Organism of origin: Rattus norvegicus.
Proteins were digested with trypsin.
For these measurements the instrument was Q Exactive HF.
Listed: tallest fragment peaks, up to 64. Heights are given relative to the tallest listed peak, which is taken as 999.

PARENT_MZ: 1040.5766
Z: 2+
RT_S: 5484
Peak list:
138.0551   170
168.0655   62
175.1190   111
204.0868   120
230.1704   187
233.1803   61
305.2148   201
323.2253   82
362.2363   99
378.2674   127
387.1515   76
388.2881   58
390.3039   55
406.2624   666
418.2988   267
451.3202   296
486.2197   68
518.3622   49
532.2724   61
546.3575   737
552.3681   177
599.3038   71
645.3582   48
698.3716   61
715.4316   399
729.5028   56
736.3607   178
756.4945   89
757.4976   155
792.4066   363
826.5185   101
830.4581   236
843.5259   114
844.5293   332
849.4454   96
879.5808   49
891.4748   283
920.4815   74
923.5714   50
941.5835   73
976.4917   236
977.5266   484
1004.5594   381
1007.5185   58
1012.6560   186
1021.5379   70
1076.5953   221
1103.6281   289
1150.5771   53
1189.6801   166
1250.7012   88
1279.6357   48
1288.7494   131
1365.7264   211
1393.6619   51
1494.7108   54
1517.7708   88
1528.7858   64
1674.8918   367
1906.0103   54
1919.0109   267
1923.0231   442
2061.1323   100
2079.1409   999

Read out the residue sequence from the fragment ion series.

Charge 2+ and m/z 1040.5766 put the neutral mass of the precursor at 2079.139 Da.

From the C-terminus, the y series, with water plus one proton (19.018) as its origin:
y1 451.3202: +432.3024 = K(+304.21)
y2 552.3681: +101.0479 = T
y3 715.4316: +163.0635 = Y
y4 830.4581: +115.0265 = D
y5 977.5266: +147.0685 = F
y6 1076.5953: +99.0687 = V
y7 1189.6801: +113.0848 = L/I
y8 1288.7494: +99.0693 = V
y 1674.8918: +386.1424 = an open gap
Step from the last y ion to MH+: 405.25 = T with the terminal +304.21

Reading from the N-terminal end, the b series starts at a proton (1.007):
b1 406.2624: +405.2551 = T with the terminal +304.21
b 792.4066: +386.1442 = an open gap
b 891.4748: +99.0682 = V
b 1004.5594: +113.0846 = L/I
b 1103.6281: +99.0687 = V
b 1250.7012: +147.0731 = F
b 1365.7264: +115.0252 = D
b 1528.7858: +163.0594 = Y
Beyond the last b ion, up to the whole peptide (MH+, less water): 533.35 = a gap (could be K(+304.21) + T, in either order)

Combined: (tmtpro)-T[386.1442 Da]VLVFDYTK(tmtpro). These steps give only the mass of each gap. L is written for L/I.

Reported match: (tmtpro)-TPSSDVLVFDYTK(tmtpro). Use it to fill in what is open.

PSSD weighs 386.144, for the gap of 386.1442.
Its calculated mass is 2079.139 Da, and the precursor gives 2079.139.

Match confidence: confident
Annotated peaks: 406.2624 is b(1); 977.5266 is y(5); 715.4316 is y(3); 1004.5594 is b(7); 1674.8918 is y(12); 792.4066 is b(5); 451.3202 is y(1); 1103.6281 is b(8); 891.4748 is b(6); 830.4581 is y(4); 1076.5953 is y(6); 1365.7264 is b(10); 305.2148 is tag ion; 552.3681 is y(2); 1189.6801 is y(7); 1288.7494 is y(8); 378.2674 is a(1); 1250.7012 is b(9); 387.1515 is int PSSD; 599.3038 is int PSSDVL; 486.2197 is int PSSDV; 1528.7858 is b(11)